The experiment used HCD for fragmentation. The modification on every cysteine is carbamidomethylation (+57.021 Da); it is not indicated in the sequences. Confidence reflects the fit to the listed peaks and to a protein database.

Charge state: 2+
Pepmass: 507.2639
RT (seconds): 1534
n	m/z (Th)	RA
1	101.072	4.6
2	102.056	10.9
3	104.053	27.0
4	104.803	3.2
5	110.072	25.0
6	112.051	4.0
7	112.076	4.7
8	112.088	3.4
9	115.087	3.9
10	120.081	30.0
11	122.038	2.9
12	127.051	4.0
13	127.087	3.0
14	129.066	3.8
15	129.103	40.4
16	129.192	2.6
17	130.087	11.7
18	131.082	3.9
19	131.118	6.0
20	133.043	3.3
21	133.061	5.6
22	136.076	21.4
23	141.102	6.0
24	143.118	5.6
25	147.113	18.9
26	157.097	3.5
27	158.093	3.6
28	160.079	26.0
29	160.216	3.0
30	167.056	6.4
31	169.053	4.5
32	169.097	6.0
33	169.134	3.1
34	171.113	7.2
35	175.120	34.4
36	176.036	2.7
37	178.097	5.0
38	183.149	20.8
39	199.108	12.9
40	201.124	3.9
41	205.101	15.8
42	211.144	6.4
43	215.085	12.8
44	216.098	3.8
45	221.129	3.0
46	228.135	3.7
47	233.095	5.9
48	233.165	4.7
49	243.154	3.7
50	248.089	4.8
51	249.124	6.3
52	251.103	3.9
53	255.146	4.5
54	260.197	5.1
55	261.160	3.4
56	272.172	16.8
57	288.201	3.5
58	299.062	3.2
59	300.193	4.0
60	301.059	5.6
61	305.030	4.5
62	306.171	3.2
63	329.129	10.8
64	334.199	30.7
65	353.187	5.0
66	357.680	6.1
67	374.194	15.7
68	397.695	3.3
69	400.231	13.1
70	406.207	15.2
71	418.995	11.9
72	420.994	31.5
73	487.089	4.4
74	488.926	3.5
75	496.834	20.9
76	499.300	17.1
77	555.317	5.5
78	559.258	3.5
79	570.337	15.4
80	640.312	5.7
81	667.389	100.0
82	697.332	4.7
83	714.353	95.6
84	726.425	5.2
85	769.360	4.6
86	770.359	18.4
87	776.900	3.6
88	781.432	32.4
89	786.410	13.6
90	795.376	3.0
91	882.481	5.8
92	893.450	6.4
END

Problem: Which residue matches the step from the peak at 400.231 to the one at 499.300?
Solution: Difference 99.069, in line with valine (V) (residue mass 99.068).

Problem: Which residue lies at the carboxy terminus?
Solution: Arginine, R.

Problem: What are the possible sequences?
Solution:
- MTNPAVQPR: 0.99

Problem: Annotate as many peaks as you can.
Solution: 101.072 = immonium Q, 104.053 = immonium M, 112.088 = immonium R-NH3, 158.093 = y1-NH3, 175.120 = y1, 205.101 = a2, 215.085 = b2-H2O, 233.095 = b2, 255.146 = y2-NH3, 272.172 = y2, 329.129 = b3-H2O, 334.199 = y6²⁺, 400.231 = y3, 499.300 = y4, 570.337 = y5, 667.389 = y6, 781.432 = y7, 882.481 = y8

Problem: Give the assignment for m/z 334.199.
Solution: That peak, m/z 334.199, is y6²⁺: the last 6 residues (PAVQPR), charge 2+.

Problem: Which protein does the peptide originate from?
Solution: Ubiquitin conjugation factor E4 B (UBE4B, O95155), residues 940 to 948.

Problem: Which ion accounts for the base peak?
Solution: The peak at m/z 667.389 comes from y6, that is, the last 6 residues (PAVQPR), charge 1+.

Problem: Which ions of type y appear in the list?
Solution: y1, y2, y3, y4, y5, y6, y7 and y8.